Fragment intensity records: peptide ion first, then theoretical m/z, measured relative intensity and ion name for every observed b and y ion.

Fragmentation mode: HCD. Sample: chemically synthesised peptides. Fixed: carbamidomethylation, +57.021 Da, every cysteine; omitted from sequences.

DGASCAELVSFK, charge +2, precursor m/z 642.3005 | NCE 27
m=1168.567 i=3 <y11+>
m=1111.545 i=54 <y10+>
m=1040.508 i=879 <y9+>
m=990.420 i=8 <b10+>
m=953.476 i=667 <y8+>
m=903.388 i=57 <b9+>
m=804.319 i=92 <b8+>
m=793.445 i=878 <y7+>
m=722.408 i=439 <y6+>
m=691.235 i=72 <b7+>
m=593.366 i=299 <y5+>
m=584.787 i=10 <y11++>
m=562.193 i=52 <b6+>
m=556.276 i=62 <y10++>
m=520.758 i=327 <y9++>
m=491.155 i=66 <b5+>
m=480.282 i=317 <y4+>
m=477.242 i=224 <y8++>
m=381.213 i=1000 <y3+>
m=331.125 i=252 <b4+>
m=294.181 i=173 <y2+>
m=244.093 i=759 <b3+>
m=173.056 i=891 <b2+>
m=147.113 i=174 <y1+>

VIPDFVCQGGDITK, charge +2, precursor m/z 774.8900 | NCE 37
m=1336.620 i=187 <y12+>
m=1239.567 i=256 <y11+>
m=1124.541 i=288 <y10+>
m=977.472 i=385 <y9+>
m=878.404 i=1000 <y8+>
m=718.373 i=202 <y7+>
m=668.814 i=95 <y12++>
m=590.314 i=690 <y6+>
m=572.308 i=45 <b5+>
m=533.293 i=166 <y5+>
m=489.240 i=12 <y9++>
m=476.271 i=125 <y4+>
m=439.705 i=51 <y8++>
m=361.245 i=250 <y3+>
m=248.160 i=538 <y2+>
m=213.160 i=183 <b2+>
m=147.113 i=263 <y1+>

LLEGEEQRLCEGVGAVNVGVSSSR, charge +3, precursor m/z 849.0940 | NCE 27
m=1513.732 i=129 <b13+>
m=1414.663 i=103 <b12+>
m=1216.595 i=112 <y23++>
m=1160.053 i=1000 <y22++>
m=1095.532 i=535 <y21++>
m=1068.568 i=87 <b9+>
m=1032.543 i=919 <y11+>
m=1002.500 i=251 <y19++>
m=977.489 i=137 <b18++>
m=975.522 i=192 <y10+>
m=955.484 i=104 <b8+>
m=937.979 i=171 <y18++>
m=904.485 i=464 <y9+>
m=873.949 i=92 <y17++>
m=821.399 i=257 <b15++>
m=805.416 i=992 <y8+>
m=785.880 i=223 <b14++>
m=757.369 i=166 <b13++>
m=707.835 i=302 <b12++>
m=691.373 i=222 <y7+>
m=679.324 i=106 <b11++>
m=592.305 i=882 <y6+>
m=535.283 i=162 <y5+>
m=436.215 i=220 <y4+>
m=356.218 i=105 <b3+>
m=349.183 i=78 <y3+>
m=227.175 i=380 <b2+>
m=175.119 i=121 <y1+>

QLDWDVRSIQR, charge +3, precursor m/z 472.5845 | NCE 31
m=1000.485 i=7 <b8+>
m=644.344 i=83 <y10++>
m=587.802 i=532 <y9++>
m=530.288 i=304 <y8++>
m=503.294 i=39 <y4+>
m=437.249 i=296 <y7++>
m=379.735 i=1000 <y6++>
m=330.201 i=36 <y5++>
m=303.178 i=15 <y2+>
m=242.150 i=25 <b2+>
m=175.119 i=67 <y1+>